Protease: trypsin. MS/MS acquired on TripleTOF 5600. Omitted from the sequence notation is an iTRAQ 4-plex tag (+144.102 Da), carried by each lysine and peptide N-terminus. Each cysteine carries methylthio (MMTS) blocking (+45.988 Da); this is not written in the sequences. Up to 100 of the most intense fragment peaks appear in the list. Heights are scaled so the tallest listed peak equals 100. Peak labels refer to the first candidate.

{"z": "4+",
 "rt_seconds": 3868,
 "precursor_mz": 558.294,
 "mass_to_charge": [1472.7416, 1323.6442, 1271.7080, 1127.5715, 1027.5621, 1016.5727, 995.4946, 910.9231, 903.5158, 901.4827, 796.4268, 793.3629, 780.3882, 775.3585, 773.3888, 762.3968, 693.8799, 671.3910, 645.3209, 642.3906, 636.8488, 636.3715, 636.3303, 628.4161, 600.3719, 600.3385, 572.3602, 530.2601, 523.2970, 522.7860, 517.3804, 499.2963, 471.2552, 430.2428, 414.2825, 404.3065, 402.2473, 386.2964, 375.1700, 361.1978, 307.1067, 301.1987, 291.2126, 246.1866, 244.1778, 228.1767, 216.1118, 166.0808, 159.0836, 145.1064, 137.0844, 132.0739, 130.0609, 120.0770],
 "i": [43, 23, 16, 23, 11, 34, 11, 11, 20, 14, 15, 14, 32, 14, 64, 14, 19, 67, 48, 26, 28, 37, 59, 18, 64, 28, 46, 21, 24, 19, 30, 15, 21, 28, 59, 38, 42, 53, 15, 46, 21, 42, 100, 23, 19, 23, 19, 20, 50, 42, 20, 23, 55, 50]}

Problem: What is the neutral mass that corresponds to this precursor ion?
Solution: It is 2229.147 Da, since (m/z − 1.00728) × 4 gives that value.

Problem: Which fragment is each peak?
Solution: y2 +WR = 361.1978; y8++ = 636.3303; y10 +SN = 1472.7416; y11++ +S = 780.3882; b1 +V = 244.1778; b2 +G = 301.1987; b3 +L = 414.2825; b5 +WA = 671.3910; y6-H2O = 1027.5621; internal PEK = 499.2963

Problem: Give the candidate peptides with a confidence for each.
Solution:
1) VGLWASSNPEKPWEWR [almost certain, 99%]

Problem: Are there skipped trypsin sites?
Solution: No missed sites.